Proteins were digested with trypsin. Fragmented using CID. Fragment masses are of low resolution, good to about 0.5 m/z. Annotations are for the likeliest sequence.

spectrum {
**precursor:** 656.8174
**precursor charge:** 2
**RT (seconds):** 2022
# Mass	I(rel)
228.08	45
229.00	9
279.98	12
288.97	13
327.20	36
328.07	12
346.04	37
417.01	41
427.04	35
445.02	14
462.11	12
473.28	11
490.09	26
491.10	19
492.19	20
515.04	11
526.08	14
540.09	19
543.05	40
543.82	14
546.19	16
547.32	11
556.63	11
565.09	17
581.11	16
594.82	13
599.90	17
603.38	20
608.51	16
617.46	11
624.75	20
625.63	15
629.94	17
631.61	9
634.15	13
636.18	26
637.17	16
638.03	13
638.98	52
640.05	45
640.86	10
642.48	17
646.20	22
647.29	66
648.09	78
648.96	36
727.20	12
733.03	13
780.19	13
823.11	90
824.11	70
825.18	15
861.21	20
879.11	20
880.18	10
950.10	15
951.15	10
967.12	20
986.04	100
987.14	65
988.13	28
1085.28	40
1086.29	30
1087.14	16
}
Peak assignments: b2 228.08, y3 288.97, b3 327.20, y4 346.04, y5 417.01, a4 462.11, b4 490.09, y10(2+) 543.05, y6 546.19, b5-NH3 636.18, y8 823.11, b7-NH3 879.11, b7-NH3 13C 880.18, b8 967.12, y9 986.04, y9 13C 987.14, y10 1085.28, y10 13C 1086.29
Proposed sequence: INVYYNEAGGGR [near certain]
Calculated mass: 1311.6208 Da; Matched intensity: 41%; Bonds covered: 7 of 11; Measured neutral mass: 1311.620 Da; Residues the ladder does not order: I1-N2, Y5-N6, G10-R12